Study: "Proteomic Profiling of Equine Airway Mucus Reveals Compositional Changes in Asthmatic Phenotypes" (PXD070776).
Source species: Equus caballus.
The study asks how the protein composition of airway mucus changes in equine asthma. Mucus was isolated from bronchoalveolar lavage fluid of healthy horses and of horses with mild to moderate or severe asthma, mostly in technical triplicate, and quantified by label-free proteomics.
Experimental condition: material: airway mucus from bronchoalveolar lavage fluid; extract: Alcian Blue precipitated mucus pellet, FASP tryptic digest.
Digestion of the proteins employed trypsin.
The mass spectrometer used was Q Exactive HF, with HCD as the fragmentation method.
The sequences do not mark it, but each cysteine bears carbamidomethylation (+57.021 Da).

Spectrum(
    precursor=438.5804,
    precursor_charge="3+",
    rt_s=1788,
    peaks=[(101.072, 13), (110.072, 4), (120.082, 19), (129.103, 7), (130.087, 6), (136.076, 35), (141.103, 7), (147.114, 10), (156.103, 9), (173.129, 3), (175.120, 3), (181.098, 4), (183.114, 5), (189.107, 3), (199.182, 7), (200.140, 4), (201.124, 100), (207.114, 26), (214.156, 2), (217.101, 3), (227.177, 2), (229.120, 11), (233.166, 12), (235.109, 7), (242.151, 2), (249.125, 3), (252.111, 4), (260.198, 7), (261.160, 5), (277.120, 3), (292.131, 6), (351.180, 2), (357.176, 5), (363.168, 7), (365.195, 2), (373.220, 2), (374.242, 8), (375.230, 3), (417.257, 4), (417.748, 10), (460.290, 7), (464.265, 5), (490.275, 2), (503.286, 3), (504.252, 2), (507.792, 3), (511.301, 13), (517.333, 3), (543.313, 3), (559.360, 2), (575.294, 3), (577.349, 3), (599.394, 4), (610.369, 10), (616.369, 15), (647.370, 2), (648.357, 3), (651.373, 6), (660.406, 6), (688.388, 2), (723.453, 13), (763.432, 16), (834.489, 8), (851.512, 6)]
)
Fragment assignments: 147.114 (y1 +K) | 260.198 (y2 +I) | 374.242 (y3 +N) | 511.301 (y4 +H) | 610.369 (y5 +V) | 723.453 (y6 +L) | 851.512 (y7 +Q) | 507.792 (y8++ +Y) | 543.313 (y9++ +A) | 229.120 (b2 +DI) | 129.103 (y1-H2O) | 130.087 (y1-NH3) | 834.489 (y7-NH3) | 417.748 (y7-NH3++) | 201.124 (a2) | 207.114 (internal-AY-CO) | 214.156 (internal-QL-CO) | 235.109 (internal-AY) | 242.151 (internal-QL) | 252.111 (internal-HN) | 292.131 (internal-YQ) | 351.180 (internal-VHN) | 363.168 (internal-AYQ) | 365.195 (internal-HNI) | 464.265 (internal-LVHN) | 101.072 (imm Q) | 110.072 (imm H) | 136.076 (imm Y)
Interpretation: DIAYQLVHNIK [almost certain]
Molecular formula: C60H96N16O17
Monoisotopic mass: 1312.7139 Da
Precursor error: +4.1 ppm
Share of listed intensity explained: 64%
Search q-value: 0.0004
From protein: Alkaline phosphatase (ALPL, A0A3Q2GYF5)
Observed mass: 1312.719 Da
Residues whose order the peaks leave open: D1-I2